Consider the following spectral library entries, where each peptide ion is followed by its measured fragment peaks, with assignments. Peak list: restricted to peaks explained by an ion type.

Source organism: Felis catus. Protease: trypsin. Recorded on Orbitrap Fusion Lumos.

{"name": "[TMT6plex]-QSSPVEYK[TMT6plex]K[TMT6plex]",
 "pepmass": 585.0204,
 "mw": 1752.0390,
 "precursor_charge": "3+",
 "mz_array": [136.075, 230.169, 330.233, 358.227, 376.274, 445.259, 448.800, 513.322, 514.280, 532.290, 579.014, 611.382, 654.898, 680.390, 689.394, 698.411, 728.408, 857.452, 1025.635, 1221.758],
 "intensity_array": [15.9, 100.0, 16.9, 27.9, 60.0, 12.3, 38.5, 20.4, 7.5, 12.8, 14.1, 54.2, 30.0, 9.6, 24.5, 70.8, 9.4, 19.2, 8.3, 12.9],
 "assignment": ["imm(Y)", "whole tag", "a1", "b1", "y1", "b2", "y3^2", "y4^2", "b3-H2O", "b3", "parent-H2O^3", "y6^2", "y7^2", "b8-H2O^2", "b8^2", "y8^2", "b5", "b6", "y4", "y6"]}
Reliability: high

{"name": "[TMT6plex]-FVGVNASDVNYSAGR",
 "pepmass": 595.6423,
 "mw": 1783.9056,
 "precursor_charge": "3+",
 "mz_array": [120.080, 136.075, 175.118, 230.169, 377.237, 390.208, 476.306, 533.327, 553.271, 632.395, 650.287, 667.315, 746.439, 766.381, 817.480, 881.409, 968.440, 1019.531, 1039.477],
 "intensity_array": [27.0, 32.0, 23.1, 83.9, 21.6, 36.2, 21.3, 100.0, 33.4, 86.3, 16.9, 83.5, 74.9, 44.2, 13.1, 31.3, 42.0, 46.3, 14.3],
 "assignment": ["imm(F)", "imm(Y)", "y1", "whole tag", "b1", "y4", "b2", "b3", "y5", "b4", "y6-NH3", "y6", "b5", "y7", "b6", "y8", "y9", "b8", "y10"]}
Reliability: high

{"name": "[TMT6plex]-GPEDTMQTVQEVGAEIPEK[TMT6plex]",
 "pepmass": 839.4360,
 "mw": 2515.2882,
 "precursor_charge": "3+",
 "mz_array": [101.071, 201.123, 228.134, 230.169, 258.108, 301.688, 329.182, 357.175, 376.274, 505.322, 602.369, 628.312, 715.453, 729.359, 844.493, 860.401, 972.552, 988.459, 1071.492, 1089.503, 1170.563, 1188.577, 1316.634],
 "intensity_array": [10.0, 7.3, 7.0, 32.6, 10.4, 5.9, 7.7, 7.5, 34.0, 5.6, 100.0, 6.8, 8.1, 14.2, 8.4, 23.3, 20.0, 22.2, 15.0, 16.1, 7.4, 18.5, 6.3],
 "assignment": ["imm(Q)", "int. TV", "int. VQ", "whole tag", "int. QE", "y3^2", "int. QTV", "int. VQE", "y1", "y2", "y3", "b4", "y4", "b5", "y5", "b6", "y7", "b7", "b8-H2O", "b8", "b9-H2O", "b9", "b10"]}
Reliability: high

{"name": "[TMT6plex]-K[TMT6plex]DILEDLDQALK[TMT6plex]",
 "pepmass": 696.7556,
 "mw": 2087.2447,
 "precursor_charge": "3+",
 "mz_array": [101.070, 230.169, 244.092, 351.730, 376.275, 408.272, 464.814, 489.358, 529.335, 560.395, 577.844, 586.848, 587.427, 643.390, 670.442, 671.427, 688.453, 690.750, 691.080, 691.898, 700.903, 702.453, 755.929, 764.932, 786.453, 800.451, 803.479, 815.536, 856.993, 916.563, 928.620, 1014.564, 1031.589, 1057.661, 1160.631, 1172.687, 1273.713, 1285.768, 1386.796, 1400.796],
 "intensity_array": [1.8, 16.0, 3.1, 60.4, 35.9, 17.3, 16.9, 33.2, 21.0, 32.9, 1.9, 100.0, 1.7, 17.0, 2.7, 14.9, 27.5, 12.9, 20.9, 3.0, 73.3, 7.8, 2.1, 29.7, 3.9, 18.1, 23.5, 4.3, 3.8, 14.0, 3.6, 2.8, 9.4, 3.6, 6.8, 10.7, 3.2, 2.5, 3.1, 6.5],
 "assignment": ["imm(Q)", "whole tag", "int. DQ", "b2^2", "y1", "b3^2", "b4^2", "y2", "b5^2", "y3", "b6-H2O^2", "b6^2", "b1", "b7^2", "y4-H2O", "y4-NH3", "y4", "parent-H2O^3", "parent-NH3^3", "b8-H2O^2", "b8^2", "b2", "b9-H2O^2", "b9^2", "y5-NH3", "b10^2", "y5", "b3", "b11^2", "y6", "b4", "y7-NH3", "y7", "b5", "y8", "b6", "y9", "b7", "y10", "b8"]}
Reliability: high

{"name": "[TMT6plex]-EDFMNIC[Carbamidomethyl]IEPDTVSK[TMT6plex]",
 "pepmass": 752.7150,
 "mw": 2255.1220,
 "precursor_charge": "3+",
 "mz_array": [120.080, 133.042, 230.169, 376.274, 463.306, 474.238, 562.375, 621.306, 663.421, 778.455, 866.388, 875.501, 979.471, 1004.544, 1139.502, 1381.629],
 "intensity_array": [16.7, 14.6, 42.6, 40.7, 90.7, 21.4, 20.4, 40.6, 29.7, 18.6, 96.4, 100.0, 35.7, 17.6, 37.8, 20.1],
 "assignment": ["imm(F)", "imm(C(cam))", "whole tag", "y1", "y2", "b2", "y3", "b3", "y4", "y5", "b5", "y6", "b6", "y7", "b7", "b9"]}
Reliability: high

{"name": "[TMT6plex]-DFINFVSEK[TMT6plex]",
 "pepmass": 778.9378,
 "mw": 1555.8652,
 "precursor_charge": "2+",
 "mz_array": [120.080, 230.170, 345.197, 376.275, 464.270, 492.265, 505.318, 592.352, 605.349, 691.415, 719.390, 866.459, 952.527, 965.529, 1065.608],
 "intensity_array": [20.9, 100.0, 32.4, 55.4, 15.6, 38.9, 12.3, 34.6, 28.6, 16.1, 34.7, 33.3, 36.4, 15.0, 12.7],
 "assignment": ["imm(F)", "whole tag", "b1", "y1", "a2", "b2", "y2", "y3", "b3", "y4", "b4", "b5", "y6", "b6", "y7"]}
Reliability: high